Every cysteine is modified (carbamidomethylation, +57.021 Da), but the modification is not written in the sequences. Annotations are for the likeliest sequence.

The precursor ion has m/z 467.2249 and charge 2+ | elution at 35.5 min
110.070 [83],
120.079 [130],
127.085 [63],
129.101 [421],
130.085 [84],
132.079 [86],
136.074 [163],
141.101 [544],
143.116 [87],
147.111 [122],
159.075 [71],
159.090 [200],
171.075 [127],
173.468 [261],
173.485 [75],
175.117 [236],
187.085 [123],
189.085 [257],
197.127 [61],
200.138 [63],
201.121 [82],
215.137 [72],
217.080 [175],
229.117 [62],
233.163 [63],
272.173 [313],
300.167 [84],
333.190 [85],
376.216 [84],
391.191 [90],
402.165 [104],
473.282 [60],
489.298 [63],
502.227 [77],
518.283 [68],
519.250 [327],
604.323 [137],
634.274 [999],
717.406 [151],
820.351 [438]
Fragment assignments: y1 175.117, y3 391.191, y4 519.250, y5 634.274, y6 820.351, b2 300.167, y6-NH3++ 402.165, a2 272.173, internal SE-CO 189.085, internal SE 217.080, immonium W 159.090
Matches:
#1 LWDQSER	firm
Theoretical neutral mass: 932.4352 Da
Error: +0.1 ppm
Cleavages seen: 5 of 6
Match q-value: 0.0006
Observed mass: 932.435 Da
Order not shown by the fragments: S5-E6

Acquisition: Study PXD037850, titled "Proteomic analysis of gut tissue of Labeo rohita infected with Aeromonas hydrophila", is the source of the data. Taxonomy: Labeo rohita. SDS lysis, FASP trypsin digestion, C18 tip cleanup; 1 ug peptides on Easy-nLC 1200 with Orbitrap Fusion, 120 min gradient, DDA, label-free quantification. Recorded for this sample: material: intestine tissue; treatment: vehicle (PBS injection); time: 48 hours post infection. Cleavage enzyme: trypsin. MS instrument: Orbitrap Fusion | fragmentation: HCD.